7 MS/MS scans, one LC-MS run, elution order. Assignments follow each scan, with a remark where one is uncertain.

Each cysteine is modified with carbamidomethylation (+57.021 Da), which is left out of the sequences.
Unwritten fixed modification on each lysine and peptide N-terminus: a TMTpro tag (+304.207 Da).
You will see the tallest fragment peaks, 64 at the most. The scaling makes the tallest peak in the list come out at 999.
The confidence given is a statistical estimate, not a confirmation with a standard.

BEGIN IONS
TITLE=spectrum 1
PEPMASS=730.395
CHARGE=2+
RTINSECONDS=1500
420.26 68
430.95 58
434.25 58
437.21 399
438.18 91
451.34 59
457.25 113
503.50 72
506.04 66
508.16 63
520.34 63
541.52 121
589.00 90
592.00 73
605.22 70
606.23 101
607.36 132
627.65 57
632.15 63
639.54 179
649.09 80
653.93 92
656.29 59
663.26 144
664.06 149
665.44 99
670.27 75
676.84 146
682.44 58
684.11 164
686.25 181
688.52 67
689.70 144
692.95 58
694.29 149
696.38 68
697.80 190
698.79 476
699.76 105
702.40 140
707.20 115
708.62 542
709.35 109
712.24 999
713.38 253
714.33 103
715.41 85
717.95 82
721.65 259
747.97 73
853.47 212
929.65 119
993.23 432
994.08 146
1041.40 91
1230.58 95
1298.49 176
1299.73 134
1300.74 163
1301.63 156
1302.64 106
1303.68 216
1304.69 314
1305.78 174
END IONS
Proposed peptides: {"NTSPGPVSSPGR": "90%"}
Modified residues: only the fixed ones
Monoisotopic mass: 1458.7751 Da
Bonds covered: 3 of 11
Matched peaks: {"520.34": "b2+", "607.36": "b3+", "682.44": "y7-NH3+", "686.25": "b4-H2O+", "721.65": "precursor-H2O++", "853.47": "y9+", "1041.40": "y11+"}

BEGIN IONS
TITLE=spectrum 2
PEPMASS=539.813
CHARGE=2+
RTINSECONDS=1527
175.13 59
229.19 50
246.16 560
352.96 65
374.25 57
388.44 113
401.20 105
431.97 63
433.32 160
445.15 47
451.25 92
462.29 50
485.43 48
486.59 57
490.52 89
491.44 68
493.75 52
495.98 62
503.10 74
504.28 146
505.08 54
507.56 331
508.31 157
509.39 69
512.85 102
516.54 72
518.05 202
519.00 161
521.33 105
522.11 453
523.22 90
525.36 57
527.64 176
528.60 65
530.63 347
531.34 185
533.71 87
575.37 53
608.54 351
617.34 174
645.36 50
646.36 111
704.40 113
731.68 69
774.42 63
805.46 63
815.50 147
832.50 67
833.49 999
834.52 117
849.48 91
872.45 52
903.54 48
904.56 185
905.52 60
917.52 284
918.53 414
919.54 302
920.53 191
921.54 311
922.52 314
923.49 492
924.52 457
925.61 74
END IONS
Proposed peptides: {"QALSEAR": "98%"}
Modified residues: only the fixed ones
Monoisotopic mass: 1077.6103 Da
Bonds covered: 6 of 6
Matched peaks: {"175.13": "y1+", "229.19": "y2-NH3+", "246.16": "y2+", "433.32": "b1+", "445.15": "y4-NH3+", "462.29": "y4+", "504.28": "b2+", "505.08": "b2+ isotope", "530.63": "precursor-H2O++", "575.37": "y5+", "617.34": "b3+", "646.36": "y6+", "704.40": "b4+", "805.46": "a5+", "815.50": "b5-H2O+", "833.49": "b5+", "834.52": "b5+ isotope", "904.56": "b6+", "905.52": "b6+ isotope"}

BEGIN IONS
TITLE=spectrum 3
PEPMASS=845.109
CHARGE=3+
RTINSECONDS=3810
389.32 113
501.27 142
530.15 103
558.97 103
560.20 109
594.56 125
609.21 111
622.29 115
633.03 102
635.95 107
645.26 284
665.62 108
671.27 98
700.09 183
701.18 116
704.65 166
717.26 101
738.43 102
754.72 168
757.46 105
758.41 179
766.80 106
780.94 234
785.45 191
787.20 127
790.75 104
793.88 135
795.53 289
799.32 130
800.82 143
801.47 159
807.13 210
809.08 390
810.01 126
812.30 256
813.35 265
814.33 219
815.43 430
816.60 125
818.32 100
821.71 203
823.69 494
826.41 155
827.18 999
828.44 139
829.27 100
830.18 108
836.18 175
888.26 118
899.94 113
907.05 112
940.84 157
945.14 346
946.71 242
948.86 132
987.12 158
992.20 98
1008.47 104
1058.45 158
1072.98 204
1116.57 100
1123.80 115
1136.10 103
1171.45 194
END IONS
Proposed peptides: {"LQEQAALETEDGEGLQQTLR": "90%"}
Modified residues: only the fixed ones
Monoisotopic mass: 2532.2992 Da
Bonds covered: 8 of 19
Matched peaks: {"389.32": "y3+", "558.97": "y10++", "645.26": "y5+", "738.43": "y13++", "758.41": "y6+", "766.80": "b11++", "815.43": "y7+", "816.60": "y7+ isotope", "888.26": "b14++", "945.14": "b15++", "1058.45": "b7+ or y19++", "1072.98": "b17++", "1116.57": "y10+", "1123.80": "b18++"}

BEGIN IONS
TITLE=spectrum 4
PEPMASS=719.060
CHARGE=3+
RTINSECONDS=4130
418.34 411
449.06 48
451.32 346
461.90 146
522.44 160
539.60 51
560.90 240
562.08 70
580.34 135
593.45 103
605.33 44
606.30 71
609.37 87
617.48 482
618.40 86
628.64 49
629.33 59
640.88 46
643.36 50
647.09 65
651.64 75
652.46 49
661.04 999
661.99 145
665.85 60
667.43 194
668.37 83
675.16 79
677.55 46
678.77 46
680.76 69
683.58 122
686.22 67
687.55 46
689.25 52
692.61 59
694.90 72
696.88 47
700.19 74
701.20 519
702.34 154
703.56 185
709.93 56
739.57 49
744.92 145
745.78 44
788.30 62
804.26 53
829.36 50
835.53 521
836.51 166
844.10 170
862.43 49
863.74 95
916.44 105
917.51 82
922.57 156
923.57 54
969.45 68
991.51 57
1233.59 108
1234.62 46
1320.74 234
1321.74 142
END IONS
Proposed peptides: {"EESLVEELSPASEK": "99%"}
Modified residues: only the fixed ones
Monoisotopic mass: 2154.1553 Da
Bonds covered: 9 of 13
Matched peaks: {"418.34": "y5++", "451.32": "y1+", "461.90": "y6++", "560.90": "b7++", "580.34": "y2+", "617.48": "b8++", "661.04": "b9++", "667.43": "y3+", "668.37": "y3+ isotope", "696.88": "y10++", "835.53": "y5+", "836.51": "y5+ isotope", "844.10": "b13-H2O++", "862.43": "b5+", "922.57": "y6+", "923.57": "y6+ isotope", "991.51": "b6+", "1233.59": "b8+", "1234.62": "b8+ isotope", "1320.74": "b9+", "1321.74": "b9+ isotope"}

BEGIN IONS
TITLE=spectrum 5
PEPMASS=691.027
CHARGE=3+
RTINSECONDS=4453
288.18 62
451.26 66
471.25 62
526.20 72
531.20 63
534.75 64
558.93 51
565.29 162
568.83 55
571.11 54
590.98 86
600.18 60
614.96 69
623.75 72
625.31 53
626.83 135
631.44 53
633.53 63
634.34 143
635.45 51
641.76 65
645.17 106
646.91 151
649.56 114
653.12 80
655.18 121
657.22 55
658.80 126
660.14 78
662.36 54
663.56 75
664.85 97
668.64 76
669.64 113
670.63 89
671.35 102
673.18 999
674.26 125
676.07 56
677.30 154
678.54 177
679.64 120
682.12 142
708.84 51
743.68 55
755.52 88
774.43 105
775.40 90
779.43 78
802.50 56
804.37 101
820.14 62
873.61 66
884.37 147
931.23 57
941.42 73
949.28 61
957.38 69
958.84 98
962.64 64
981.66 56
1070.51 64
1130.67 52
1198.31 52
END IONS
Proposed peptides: {"LLNEVQEHLEEEER": "99%"}
Modified residues: only the fixed ones
Monoisotopic mass: 2070.0554 Da
Bonds covered: 10 of 13
Matched peaks: {"471.25": "y7++", "531.20": "b2+", "590.98": "y9-H2O++", "634.34": "b8++", "645.17": "b3+", "649.56": "y10++", "673.18": "y5-H2O+", "674.26": "y5-H2O+ isotope", "682.12": "b9-H2O++", "755.52": "b10++", "774.43": "b4+", "804.37": "y6+", "820.14": "b11++", "873.61": "b5+", "884.37": "b12++", "941.42": "y7+", "1070.51": "y8+", "1130.67": "b7+"}

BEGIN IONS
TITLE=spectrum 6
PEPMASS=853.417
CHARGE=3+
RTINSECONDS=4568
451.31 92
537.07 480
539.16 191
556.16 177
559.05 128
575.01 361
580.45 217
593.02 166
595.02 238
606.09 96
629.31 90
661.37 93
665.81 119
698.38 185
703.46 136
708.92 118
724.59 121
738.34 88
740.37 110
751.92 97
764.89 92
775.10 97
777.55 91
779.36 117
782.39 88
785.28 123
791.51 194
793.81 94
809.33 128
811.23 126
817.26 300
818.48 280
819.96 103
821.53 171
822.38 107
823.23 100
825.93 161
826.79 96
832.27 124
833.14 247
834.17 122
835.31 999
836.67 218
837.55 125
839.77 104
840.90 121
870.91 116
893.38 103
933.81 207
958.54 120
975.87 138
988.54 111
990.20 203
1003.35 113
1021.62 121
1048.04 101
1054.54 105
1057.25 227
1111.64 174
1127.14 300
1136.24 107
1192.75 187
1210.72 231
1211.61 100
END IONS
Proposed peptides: {"AYTDDLGAVGGACLEDEASALR": "60%", "anything else": "40%"}
Matched peaks: {"698.38": "b12++", "724.59": "y14++", "835.31": "b14++", "1021.62": "b17++", "1057.25": "b18++", "1111.64": "b8+", "1127.14": "b20-H2O++", "1136.24": "b20++", "1192.75": "b21++ or b9-H2O+", "1210.72": "b9+", "1211.61": "b9+ isotope"}

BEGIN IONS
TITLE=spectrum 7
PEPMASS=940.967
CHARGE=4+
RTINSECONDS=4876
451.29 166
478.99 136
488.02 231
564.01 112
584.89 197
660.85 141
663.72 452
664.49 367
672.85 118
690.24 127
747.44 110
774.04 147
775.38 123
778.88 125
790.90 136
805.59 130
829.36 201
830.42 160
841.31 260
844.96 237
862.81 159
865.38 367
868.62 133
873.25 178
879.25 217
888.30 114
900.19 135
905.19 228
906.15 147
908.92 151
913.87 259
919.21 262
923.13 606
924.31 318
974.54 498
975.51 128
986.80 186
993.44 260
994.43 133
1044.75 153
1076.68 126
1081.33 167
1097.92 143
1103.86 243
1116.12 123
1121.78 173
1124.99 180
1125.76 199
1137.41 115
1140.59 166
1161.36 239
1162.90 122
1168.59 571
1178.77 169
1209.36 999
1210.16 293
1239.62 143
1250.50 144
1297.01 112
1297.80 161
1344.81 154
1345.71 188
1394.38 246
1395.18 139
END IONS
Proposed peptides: {"AIGPTETPSWPAPDAAAEDSPGVAPELPEDEAIR": "90%"}
Modified residues: only the fixed ones
Monoisotopic mass: 3759.8440 Da
Bonds covered: 7 of 33
Matched peaks: {"584.89": "y10++", "829.36": "y7+", "974.54": "b7+", "975.51": "b7+ isotope", "1076.68": "y21++", "1124.99": "y22++", "1140.59": "b9-H2O+", "1168.59": "y10+", "1209.36": "y24++", "1239.62": "y11+", "1344.81": "b10+", "1345.71": "y26++ or b25++", "1394.38": "y27++"}

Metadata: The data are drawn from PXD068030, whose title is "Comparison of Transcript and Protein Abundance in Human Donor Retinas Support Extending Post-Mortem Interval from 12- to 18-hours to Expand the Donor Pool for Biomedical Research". Taxon: Homo sapiens. The sample: material: retina (macular punch inferior to fovea); mixed in multiplex: post-mortem interval 12 h and 18 h, 7 donors; fraction: high pH fraction 17% acetonitrile. The digesting enzyme was trypsin. The fragmentation method was CID, and the measurements were made on Orbitrap Eclipse. Fragment tolerance: 0.5 m/z.